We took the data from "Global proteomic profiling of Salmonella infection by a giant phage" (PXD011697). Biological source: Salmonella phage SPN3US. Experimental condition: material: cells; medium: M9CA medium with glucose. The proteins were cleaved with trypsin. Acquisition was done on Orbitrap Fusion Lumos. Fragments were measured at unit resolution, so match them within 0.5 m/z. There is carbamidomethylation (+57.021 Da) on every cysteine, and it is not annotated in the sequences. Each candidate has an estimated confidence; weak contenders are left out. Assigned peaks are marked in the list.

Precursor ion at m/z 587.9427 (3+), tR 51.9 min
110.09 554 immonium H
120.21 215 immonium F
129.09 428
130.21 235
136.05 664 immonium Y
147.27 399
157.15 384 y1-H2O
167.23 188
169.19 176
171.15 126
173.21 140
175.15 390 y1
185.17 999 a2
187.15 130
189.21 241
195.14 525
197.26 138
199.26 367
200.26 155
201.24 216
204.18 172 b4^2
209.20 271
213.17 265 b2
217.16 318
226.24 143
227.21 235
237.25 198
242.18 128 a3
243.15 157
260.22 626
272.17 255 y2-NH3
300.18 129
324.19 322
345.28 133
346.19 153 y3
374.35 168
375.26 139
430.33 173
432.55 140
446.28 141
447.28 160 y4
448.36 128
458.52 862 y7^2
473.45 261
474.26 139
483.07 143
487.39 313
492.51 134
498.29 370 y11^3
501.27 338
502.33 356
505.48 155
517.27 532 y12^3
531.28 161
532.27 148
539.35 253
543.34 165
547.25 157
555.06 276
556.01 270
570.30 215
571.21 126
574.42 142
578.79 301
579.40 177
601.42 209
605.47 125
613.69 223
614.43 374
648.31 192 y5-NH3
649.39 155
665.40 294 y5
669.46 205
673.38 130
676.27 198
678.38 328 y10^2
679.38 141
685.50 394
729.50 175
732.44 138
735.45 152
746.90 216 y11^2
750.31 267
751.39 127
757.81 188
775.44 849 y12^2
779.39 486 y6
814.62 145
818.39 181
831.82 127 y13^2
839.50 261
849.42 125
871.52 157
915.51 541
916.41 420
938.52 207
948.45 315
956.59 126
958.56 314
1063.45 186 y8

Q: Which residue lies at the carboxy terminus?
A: It is arginine (R).

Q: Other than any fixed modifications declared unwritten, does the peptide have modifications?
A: Yes. Modification entry: dioxidation on W10.

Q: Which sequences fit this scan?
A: VIGHEYFHNW(diox)TGNR
Assignment confidence: 90%

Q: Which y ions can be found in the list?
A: y1, y3, y4, y5, y6, y7, y8, y10, y11, y12 and y13.

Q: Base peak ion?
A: m/z: 185.17 | Ion: a2 | Description: the first 2 residues (VI), charge 1+, minus CO